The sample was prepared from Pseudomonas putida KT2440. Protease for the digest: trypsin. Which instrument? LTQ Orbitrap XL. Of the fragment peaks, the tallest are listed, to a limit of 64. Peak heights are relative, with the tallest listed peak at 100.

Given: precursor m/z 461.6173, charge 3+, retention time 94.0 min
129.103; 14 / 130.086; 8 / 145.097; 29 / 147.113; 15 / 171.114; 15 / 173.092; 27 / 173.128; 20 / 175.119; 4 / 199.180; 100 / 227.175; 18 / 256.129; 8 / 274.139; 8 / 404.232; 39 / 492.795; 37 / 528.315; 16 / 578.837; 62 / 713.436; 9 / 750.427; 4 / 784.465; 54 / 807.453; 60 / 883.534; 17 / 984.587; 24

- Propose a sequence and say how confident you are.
  LLTATVAERPLAK
Match confidence: 99%

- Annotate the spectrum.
  129.10: y1-H2O
130.09: y1-NH3
145.10: internal TA-CO
147.11: y1
171.11: internal VA
173.09: internal TA
199.18: a2
227.18: b2
256.13: internal TAT-H2O
274.14: internal TAT
492.80: y9++
528.32: y10++
578.84: y11++
713.44: y6
784.47: y7
883.53: y8
984.59: y9

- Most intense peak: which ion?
  It is a2 at m/z 199.180: the first 2 residues (LL), charge 1+, minus CO.

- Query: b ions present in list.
  b2.

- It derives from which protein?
  Ribosomal RNA large subunit methyltransferase G (rlmG, Q88E20), residues 175 to 187.

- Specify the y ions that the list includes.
  y1, y6, y7, y8, y9, y10 and y11.